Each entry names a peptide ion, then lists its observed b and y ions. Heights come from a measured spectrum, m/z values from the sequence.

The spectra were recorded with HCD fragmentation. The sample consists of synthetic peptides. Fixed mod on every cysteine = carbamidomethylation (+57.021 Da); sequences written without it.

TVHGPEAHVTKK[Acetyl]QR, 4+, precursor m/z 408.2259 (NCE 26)
175.119 [20] [y1]
201.123 [80] [b2]
301.193 [30] [y4²⁺]
303.178 [40] [y2]
313.523 [120] [y7³⁺]
337.202 [170] [y8³⁺]
338.182 [70] [b3]
351.716 [90] [y5²⁺]
395.204 [30] [b4]
401.251 [170] [y6²⁺]
412.567 [120] [y10³⁺]
415.201 [40] [b8²⁺]
431.574 [260] [y11³⁺]
443.242 [100] [b12³⁺]
469.780 [100] [y7²⁺]
473.283 [80] [y3]
477.260 [1000] [y12³⁺]
505.299 [110] [y8²⁺]
510.283 [20] [y13³⁺]
569.820 [100] [y9²⁺]
601.378 [50] [y4]
618.346 [80] [y10²⁺]
621.299 [40] [b6]
646.857 [160] [y11²⁺]
664.359 [10] [b12²⁺]
692.336 [20] [b7]
702.426 [170] [y5]
801.494 [50] [y6]

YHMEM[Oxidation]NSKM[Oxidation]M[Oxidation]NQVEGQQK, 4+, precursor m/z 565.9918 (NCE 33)
147.113 [50] [y1]
275.171 [120] [y2]
301.130 [320] [b2]
344.685 [20] [y6²⁺]
354.628 [30] [b5²⁺]
395.489 [10] [b9³⁺]
403.230 [10] [y3]
411.649 [10] [b6²⁺]
432.170 [50] [b3]
444.501 [20] [b10³⁺]
455.165 [30] [b7²⁺]
460.251 [380] [y4]
482.515 [130] [b11³⁺]
519.213 [40] [b8²⁺]
525.202 [80] [b12³⁺]
539.253 [10] [y9²⁺]
561.213 [60] [b4]
589.294 [1000] [y5]
592.730 [50] [b9²⁺]
601.239 [30] [b14³⁺]
666.248 [110] [b10²⁺]
688.362 [390] [y6]
708.248 [30] [b5]
723.269 [170] [b11²⁺]
787.299 [80] [b12²⁺]
816.421 [10] [y7]
909.323 [10] [b7]
1037.418 [20] [b8]

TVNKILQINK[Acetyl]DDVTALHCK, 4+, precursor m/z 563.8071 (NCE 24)
147.113 [50] [y1]
201.123 [250] [b2]
307.143 [60] [y2]
365.189 [40] [y6²⁺]
399.248 [60] [b7²⁺]
414.723 [20] [y7²⁺]
443.261 [20] [b4]
444.202 [70] [y3]
448.219 [40] [y11³⁺]
455.790 [10] [b8²⁺]
472.237 [20] [y8²⁺]
485.914 [60] [y12³⁺]
529.750 [50] [y9²⁺]
556.345 [70] [b5]
557.286 [60] [y4]
566.294 [40] [y14³⁺]
597.864 [10] [b10²⁺]
614.803 [150] [y10²⁺]
628.324 [90] [y5]
646.687 [60] [y16³⁺]
649.362 [10] [b17³⁺]
669.429 [50] [b6]
671.825 [380] [y11²⁺]
684.702 [1000] [y17³⁺]
717.725 [80] [y18³⁺]
728.367 [240] [y12²⁺]
729.371 [180] [y6]
792.396 [80] [y13²⁺]
797.488 [130] [b7]
828.440 [20] [y7]
848.938 [80] [y14²⁺]
905.480 [100] [y15²⁺]
910.572 [20] [b8]
943.467 [20] [y8]
1058.494 [50] [y9]

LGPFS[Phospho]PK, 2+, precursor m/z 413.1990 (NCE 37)
147.113 [630] [y1]
171.113 [280] [b2]
244.166 [1000] [y2]
268.166 [90] [b3]
328.146 [320] [y5²⁺]
411.164 [80] [y3]
558.232 [110] [y4]
655.285 [80] [y5]
712.307 [150] [y6]

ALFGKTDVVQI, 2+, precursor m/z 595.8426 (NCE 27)
132.102 [110] [y1]
185.128 [420] [b2]
260.160 [420] [y2]
359.229 [60] [y3]
466.266 [50] [b9²⁺]
530.295 [40] [b10²⁺]
733.388 [170] [b7]
832.456 [760] [b8]
859.488 [250] [y8]
931.525 [1000] [b9]
1006.557 [490] [y9]
1059.583 [160] [b10]

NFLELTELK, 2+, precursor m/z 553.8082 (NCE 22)
147.113 [40] [y1]
260.197 [60] [y2]
262.119 [580] [b2]
375.203 [290] [b3]
389.239 [40] [y3]
423.253 [30] [y7²⁺]
490.287 [110] [y4]
496.787 [110] [y8²⁺]
504.245 [70] [b4]
603.371 [190] [y5]
617.329 [20] [b5]
718.377 [10] [b6]
732.414 [540] [y6]
845.498 [1000] [y7]
992.566 [20] [y8]

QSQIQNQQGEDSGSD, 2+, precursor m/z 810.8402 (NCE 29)
134.045 [110] [y1]
216.098 [140] [b2]
221.077 [800] [y2]
278.098 [500] [y3]
344.156 [1000] [b3]
365.130 [410] [y4]
457.241 [940] [b4]
480.157 [520] [y5]
585.299 [740] [b5]
609.200 [80] [y6]
666.221 [750] [y7]
699.342 [430] [b6]
794.280 [600] [y8]
827.401 [500] [b7]
922.338 [270] [y9]
955.459 [560] [b8]
1012.481 [100] [b9]
1036.381 [460] [y10]
1141.523 [320] [b10]
1164.440 [230] [y11]
1256.550 [280] [b11]
1343.582 [100] [b12]

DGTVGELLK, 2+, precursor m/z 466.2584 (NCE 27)
147.113 [120] [y1]
173.056 [70] [b2]
260.197 [80] [y2]
274.103 [160] [b3]
329.710 [30] [y6²⁺]
373.172 [30] [b4]
373.281 [50] [y3]
380.234 [70] [y7²⁺]
502.324 [40] [y4]
559.345 [1000] [y5]
658.413 [400] [y6]
672.320 [20] [b7]
759.461 [140] [y7]
785.404 [20] [b8]
816.483 [50] [y8]

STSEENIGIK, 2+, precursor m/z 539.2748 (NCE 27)
147.113 [70] [y1]
189.087 [400] [b2]
260.197 [20] [y2]
317.218 [120] [y3]
405.162 [10] [b4]
430.302 [30] [y4]
445.235 [110] [y8²⁺]
495.759 [70] [y9²⁺]
544.345 [80] [y5]
673.388 [260] [y6]
802.430 [190] [y7]
889.463 [1000] [y8]

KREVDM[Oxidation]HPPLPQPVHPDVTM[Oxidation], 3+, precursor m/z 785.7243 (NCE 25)
166.053 [200] [y1]
267.101 [150] [y2]
456.721 [150] [b7²⁺]
505.248 [150] [b8²⁺]
578.249 [400] [y5]
610.316 [450] [b10²⁺]
628.341 [250] [b5]
715.308 [100] [y6]
722.369 [1000] [y13²⁺]
722.872 [650] [b12²⁺]
820.932 [150] [b14²⁺]
864.416 [200] [y15²⁺]
889.462 [550] [b15²⁺]
911.429 [100] [y8]
912.436 [400] [b7]
1136.541 [200] [y10]

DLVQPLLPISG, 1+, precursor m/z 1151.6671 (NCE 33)
229.118 [640] [b2]
276.155 [30] [y3]
328.187 [700] [b3]
373.208 [1000] [y4]
456.245 [320] [b4]
486.292 [310] [y5]
553.298 [220] [b5]
666.382 [390] [b6]
696.429 [320] [y7]
779.466 [340] [b7]
824.488 [30] [y8]